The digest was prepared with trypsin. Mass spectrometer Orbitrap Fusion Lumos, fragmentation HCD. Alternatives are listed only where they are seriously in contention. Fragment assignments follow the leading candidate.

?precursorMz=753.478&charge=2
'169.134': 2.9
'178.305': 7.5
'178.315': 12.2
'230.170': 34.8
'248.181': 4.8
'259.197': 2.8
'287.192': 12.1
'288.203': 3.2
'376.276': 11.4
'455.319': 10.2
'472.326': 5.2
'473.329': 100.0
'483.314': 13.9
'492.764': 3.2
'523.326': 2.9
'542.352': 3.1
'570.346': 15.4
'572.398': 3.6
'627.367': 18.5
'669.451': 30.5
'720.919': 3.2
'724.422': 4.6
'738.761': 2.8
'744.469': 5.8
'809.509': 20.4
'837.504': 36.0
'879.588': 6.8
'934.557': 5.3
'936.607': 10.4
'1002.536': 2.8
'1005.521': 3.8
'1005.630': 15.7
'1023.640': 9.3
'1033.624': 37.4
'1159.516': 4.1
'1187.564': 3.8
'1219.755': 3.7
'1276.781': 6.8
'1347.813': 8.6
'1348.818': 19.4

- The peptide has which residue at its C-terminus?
  The residue is lysine (K).

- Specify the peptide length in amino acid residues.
  Length: 11 residues.

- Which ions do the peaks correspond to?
    376.276 y1+
  473.329 y2+
  572.398 y3+
  669.451 y4+
  879.588 y6+
  936.607 y7+
  1023.640 y8+
  1219.755 y10+
  287.192 b1+
  483.314 b3+
  570.346 b4+
  627.367 b5+
  724.422 b6+
  837.504 b7+
  934.557 b8+
  1033.624 b9+
  1005.630 y8-H2O+
  259.197 a1+
  455.319 a3+
  542.352 a4+
  809.509 a7+
  744.469 prec-H2O++
  230.170 whole tag

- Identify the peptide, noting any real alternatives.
  #1 (+229.16)-GPVSGPLPVPK(+229.16) (prob. 99%)

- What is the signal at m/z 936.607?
  m/z 936.607: y7+, the last 7 residues (GPLPVPK), charge 1+.

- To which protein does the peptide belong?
  Monocopper oxidase-like protein SKS1 (SKS1, Q8VXX5), residues 316 to 326 (not unique: other genes encoding it, 3).

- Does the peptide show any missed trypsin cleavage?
  The peptide contains none.

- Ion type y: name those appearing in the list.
  y1, y2, y3, y4, y6, y7, y8 and y10.